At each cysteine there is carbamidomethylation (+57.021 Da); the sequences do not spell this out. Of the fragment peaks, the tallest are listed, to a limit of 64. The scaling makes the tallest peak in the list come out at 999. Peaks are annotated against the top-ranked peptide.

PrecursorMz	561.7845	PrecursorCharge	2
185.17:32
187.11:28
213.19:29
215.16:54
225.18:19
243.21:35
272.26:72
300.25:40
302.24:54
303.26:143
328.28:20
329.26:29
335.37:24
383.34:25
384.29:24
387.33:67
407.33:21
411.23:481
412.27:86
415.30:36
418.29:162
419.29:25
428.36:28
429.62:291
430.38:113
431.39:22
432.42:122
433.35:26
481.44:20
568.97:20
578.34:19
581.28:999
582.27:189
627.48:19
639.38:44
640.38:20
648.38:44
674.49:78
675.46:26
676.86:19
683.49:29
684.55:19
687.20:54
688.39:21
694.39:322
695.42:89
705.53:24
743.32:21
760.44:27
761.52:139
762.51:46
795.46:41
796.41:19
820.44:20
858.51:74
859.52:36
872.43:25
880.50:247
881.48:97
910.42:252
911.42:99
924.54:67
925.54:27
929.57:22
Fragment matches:
| m/z | ion |
|---|---|
| 303.26 | y2 +QR |
| 418.29 | y3 +D |
| 581.28 | y4 +Y |
| 694.39 | y5 +I |
| 880.50 | y6 +W |
| 243.21 | b2 +EI |
| 705.53 | b5 +WIY |
| 820.44 | b6 +D |
| 225.18 | b2-H2O |
| 411.23 | b3-H2O |
| 215.16 | a2 |
| 412.27 | b3-H2O+i |
| 419.29 | y3+i |
| 582.27 | y4+i |
| 695.42 | y5+i |
| 881.48 | y6+i |
Call: EIWIYDQR
Certainty: very strong
Monoisotopic mass: 1121.5506 Da; Precursor error: +3.5 ppm; Intensity explained: 55%; Protein match: Peptide chain release factor 3 (prfC, Q6ML87)

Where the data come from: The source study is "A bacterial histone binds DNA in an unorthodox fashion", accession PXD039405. The sample: organism: Bdellovibrio bacteriovorus; material: cells; extract: sucrose gradient top fraction (soluble cytosolic proteins); method: LTQ Orbitrap Velos, CID, 120 min stepped gradient. enzyme=trypsin. The technique used to fragment the peptides was CID. Fragment masses are of low resolution, good to about 0.5 m/z.